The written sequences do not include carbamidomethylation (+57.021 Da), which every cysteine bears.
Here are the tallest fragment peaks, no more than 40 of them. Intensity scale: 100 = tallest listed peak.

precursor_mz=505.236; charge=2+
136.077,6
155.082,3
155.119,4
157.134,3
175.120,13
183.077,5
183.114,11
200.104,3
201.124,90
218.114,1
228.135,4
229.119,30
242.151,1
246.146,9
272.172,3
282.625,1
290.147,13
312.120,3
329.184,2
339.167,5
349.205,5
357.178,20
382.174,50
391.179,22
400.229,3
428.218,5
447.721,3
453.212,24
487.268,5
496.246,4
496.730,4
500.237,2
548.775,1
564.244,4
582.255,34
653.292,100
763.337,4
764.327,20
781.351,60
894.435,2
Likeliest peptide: N[Deamidated]LQAEYDR (almost certain, 99%)
Matched intensity: 88%; Cleavages seen: 7 of 7; Protein match: Dystrophin (DMD, P11532); Taxon: Homo sapiens
Explained peaks: imm. Y (136.08) | y1+ (175.12) | internal QA (200.10) | a2+ (201.12) | b2+ (229.12) | internal LQ (242.15) | y4-H2O++ (282.63) | y2+ (290.15) | a3+ (329.18) | b3-H2O+ (339.17) | b3+ (357.18) | y6-H2O++ (382.17) | y6++ (391.18) | b4+ (428.22) | y7++ (447.72) | y3+ (453.21) | y4-H2O+ (564.24) | y4+ (582.26) | y5+ (653.29) | y6-H2O+ (763.34) | y6-NH3+ (764.33) | y6+ (781.35) | y7+ (894.44)

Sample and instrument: Sample: Homo sapiens. Peptides were generated by digestion with trypsin. Fragmentation was done with HCD.